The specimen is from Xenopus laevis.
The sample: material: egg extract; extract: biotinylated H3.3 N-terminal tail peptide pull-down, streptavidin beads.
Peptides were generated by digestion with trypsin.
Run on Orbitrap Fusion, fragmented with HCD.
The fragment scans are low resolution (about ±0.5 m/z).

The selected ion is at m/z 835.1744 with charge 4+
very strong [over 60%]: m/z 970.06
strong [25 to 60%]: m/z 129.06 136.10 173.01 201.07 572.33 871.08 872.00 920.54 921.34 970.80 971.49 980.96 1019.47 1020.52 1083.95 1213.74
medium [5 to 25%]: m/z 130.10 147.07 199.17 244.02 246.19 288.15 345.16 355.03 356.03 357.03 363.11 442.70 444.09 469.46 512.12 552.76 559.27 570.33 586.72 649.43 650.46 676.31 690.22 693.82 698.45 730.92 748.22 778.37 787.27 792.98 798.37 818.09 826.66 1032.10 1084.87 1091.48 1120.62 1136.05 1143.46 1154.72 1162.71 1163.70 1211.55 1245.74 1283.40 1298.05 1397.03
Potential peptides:
- TVNELQNLTSAEVVVPRDQTPDENDEVVVK (0.90)
Mods: none
Elemental formula: C141H233N39O54
Calculated mass: 3336.6685 Da
Precursor error: -0.0 ppm
Cleavages seen: 11 of 29
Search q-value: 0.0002
Precursor neutral mass: 3336.668 Da
Peak identities: [(129.06, "y1-18"), (147.07, "y1"), (173.01, "a2"), (201.07, "b2"), (246.19, "y2"), (345.16, "y3"), (444.09, "b4 or y4"), (572.33, "y10^2"), (871.08, "y15^2"), (920.54, "y16^2"), (970.06, "y17^2"), (1019.47, "y18^2"), (1083.95, "y19^2"), (1143.46, "y10"), (1213.74, "y22^2")]